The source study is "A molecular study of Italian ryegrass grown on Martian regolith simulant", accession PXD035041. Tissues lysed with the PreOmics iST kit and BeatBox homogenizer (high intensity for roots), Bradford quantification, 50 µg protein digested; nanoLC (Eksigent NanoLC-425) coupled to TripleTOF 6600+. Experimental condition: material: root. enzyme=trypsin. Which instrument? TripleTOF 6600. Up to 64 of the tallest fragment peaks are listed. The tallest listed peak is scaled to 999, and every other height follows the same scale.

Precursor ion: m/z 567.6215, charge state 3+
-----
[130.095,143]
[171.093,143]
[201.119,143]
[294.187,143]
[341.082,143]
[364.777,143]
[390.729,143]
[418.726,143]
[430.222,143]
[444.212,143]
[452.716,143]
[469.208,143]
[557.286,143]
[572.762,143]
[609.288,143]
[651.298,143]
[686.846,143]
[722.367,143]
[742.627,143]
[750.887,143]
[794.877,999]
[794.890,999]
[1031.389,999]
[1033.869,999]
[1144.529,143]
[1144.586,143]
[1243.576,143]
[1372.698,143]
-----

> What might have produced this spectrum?
ISQEVLGDHLGEEFK
Confidence in the match: very high

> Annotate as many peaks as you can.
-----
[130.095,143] unassigned
[171.093,143] unassigned
[201.119,143] b(2)
[294.187,143] y(2)
[341.082,143] unassigned
[364.777,143] unassigned
[390.729,143] unassigned
[418.726,143] unassigned
[430.222,143] y(7)(2+)
[444.212,143] unassigned
[452.716,143] unassigned
[469.208,143] unassigned
[557.286,143] b(5)
[572.762,143] unassigned
[609.288,143] y(5)
[651.298,143] unassigned
[686.846,143] y(12)(2+)
[722.367,143] y(6)
[742.627,143] unassigned
[750.887,143] y(13)(2+)
[794.877,999] unassigned
[794.890,999] unassigned
[1031.389,999] unassigned
[1033.869,999] unassigned
[1144.529,143] unassigned
[1144.586,143] y(10)
[1243.576,143] unassigned
[1372.698,143] y(12)
-----